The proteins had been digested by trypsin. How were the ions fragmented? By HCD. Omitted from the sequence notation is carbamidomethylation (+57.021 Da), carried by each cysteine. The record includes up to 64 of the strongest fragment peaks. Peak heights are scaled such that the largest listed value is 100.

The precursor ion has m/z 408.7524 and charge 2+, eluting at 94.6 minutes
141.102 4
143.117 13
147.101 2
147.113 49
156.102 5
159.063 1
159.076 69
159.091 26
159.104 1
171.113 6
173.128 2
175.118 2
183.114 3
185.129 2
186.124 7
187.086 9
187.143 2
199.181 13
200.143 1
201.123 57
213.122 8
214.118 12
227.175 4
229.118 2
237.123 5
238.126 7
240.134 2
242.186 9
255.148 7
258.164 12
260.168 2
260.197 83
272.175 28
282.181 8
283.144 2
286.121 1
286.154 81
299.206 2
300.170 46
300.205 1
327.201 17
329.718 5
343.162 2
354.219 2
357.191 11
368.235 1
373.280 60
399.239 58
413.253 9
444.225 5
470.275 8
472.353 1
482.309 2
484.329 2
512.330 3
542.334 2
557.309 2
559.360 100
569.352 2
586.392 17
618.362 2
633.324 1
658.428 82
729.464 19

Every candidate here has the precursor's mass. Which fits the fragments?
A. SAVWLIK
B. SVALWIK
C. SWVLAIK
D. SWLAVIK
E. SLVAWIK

Choice A (SAVWLIK). b and y ions matched: 10 for A, 5 for B, 4 for C, 4 for D and 5 for E.

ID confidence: secure
Interpreted peaks: 143.117 (internal AV-CO), 147.113 (y(1)), 159.076 (b(2)), 159.091 (imm(W)), 171.113 (internal AV), 199.181 (internal LI-CO), 227.175 (internal LI), 240.134 (b(3)-H2O), 242.186 (y(2)-H2O), 260.197 (y(2)), 272.175 (internal WL-CO), 286.154 (internal VW), 300.170 (internal WL), 329.718 (y(5) 2+), 357.191 (internal AVW), 373.280 (y(3)), 399.239 (internal VWL), 413.253 (internal WLI), 444.225 (b(4)), 470.275 (internal AVWL), 542.334 (y(4)-NH3), 557.309 (b(5)), 559.360 (y(4)), 658.428 (y(5)), 729.464 (y(6))